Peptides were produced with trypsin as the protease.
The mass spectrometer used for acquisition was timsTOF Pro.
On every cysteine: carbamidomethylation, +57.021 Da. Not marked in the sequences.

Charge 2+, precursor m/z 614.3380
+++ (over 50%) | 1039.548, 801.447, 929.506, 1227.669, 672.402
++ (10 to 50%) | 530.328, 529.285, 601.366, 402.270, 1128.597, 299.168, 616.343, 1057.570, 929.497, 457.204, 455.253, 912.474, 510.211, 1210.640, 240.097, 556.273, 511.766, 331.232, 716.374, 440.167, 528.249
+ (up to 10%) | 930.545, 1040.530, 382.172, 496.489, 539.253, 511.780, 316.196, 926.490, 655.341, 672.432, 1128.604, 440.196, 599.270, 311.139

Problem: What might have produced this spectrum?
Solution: VAQQQ[+0.9840]AAGAALAK (prob. 0.99)

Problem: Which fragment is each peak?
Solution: {"331.23": "y3 +LAK", "402.27": "y4 +A", "530.33": "y6 +GA", "601.37": "y7 +A", "672.40": "y8 +A", "801.45": "y9 +Q[+0.9840]", "929.51": "y10 +Q", "1057.57": "y11 +Q", "529.29": "y11^2", "1128.60": "y12 +A", "299.17": "b3 +VAQ", "556.27": "b5 +QQ[+0.9840]", "912.47": "y10-NH3", "1040.53": "y11-NH3", "539.25": "b5-NH3", "1227.67": "precursor", "457.20": "int AQQQ[+0.9840]"}